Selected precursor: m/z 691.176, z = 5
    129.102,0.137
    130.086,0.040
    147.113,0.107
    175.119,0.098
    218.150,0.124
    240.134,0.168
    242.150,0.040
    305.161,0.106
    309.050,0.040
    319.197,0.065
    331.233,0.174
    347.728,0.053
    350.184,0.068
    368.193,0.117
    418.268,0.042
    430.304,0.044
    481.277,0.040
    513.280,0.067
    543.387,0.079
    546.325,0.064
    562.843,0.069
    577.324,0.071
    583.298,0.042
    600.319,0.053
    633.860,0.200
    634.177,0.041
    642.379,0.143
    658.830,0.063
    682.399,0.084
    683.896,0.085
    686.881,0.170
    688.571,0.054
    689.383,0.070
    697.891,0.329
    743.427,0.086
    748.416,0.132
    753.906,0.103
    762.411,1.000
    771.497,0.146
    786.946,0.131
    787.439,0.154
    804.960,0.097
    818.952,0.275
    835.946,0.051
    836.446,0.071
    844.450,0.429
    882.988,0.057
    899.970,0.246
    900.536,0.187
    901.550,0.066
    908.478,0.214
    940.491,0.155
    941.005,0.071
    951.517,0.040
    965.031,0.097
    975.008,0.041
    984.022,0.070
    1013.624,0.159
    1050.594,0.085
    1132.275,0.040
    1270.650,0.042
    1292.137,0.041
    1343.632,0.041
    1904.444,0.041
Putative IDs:
1. QRVELLERELQELQDSLNAEREKVQVTAK, 0.99
Modified residues: none | Elemental formula: C146H251N45O51 | Intensity explained: 61% | Taxon: Homo sapiens | Order taken from the database: Q1-E4, L5-E9, N18-V24
Peak assignments:
147.113,y1
218.150,y2
319.197,y3
418.268,y4
546.325,y5
686.881,y12^2
743.427,y13^2
786.946,y14^2
844.450,y15^2
908.478,y16^2
965.031,y17^2
513.280,b4
577.324,b9^2
633.860,b10^2
697.891,b11^2
762.411,b12^2
818.952,b13^2
882.988,b14^2
940.491,b15^2
984.022,b16^2
129.102,y1-H2O
130.086,y1-NH3
835.946,y15-NH3^2
899.970,y16-NH3^2
689.383,b11-NH3^2
753.906,b12-NH3^2
975.008,b16-H2O^2
242.150,internal-LQ
836.446,y15-NH3^2 isotope

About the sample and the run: Sample origin: Homo sapiens. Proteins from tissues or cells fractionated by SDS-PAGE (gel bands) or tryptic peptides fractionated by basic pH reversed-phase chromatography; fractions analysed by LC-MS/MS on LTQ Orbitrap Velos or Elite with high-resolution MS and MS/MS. Recorded for this sample: clinical group: histologically normal; time: fetal; material: ovary; extract: basic reversed-phase peptide fractionation; method: basic reversed-phase fractionation, LTQ Orbitrap Elite; fraction: 18. Peptides were generated by digestion with trypsin. Fragmentation mode: HCD.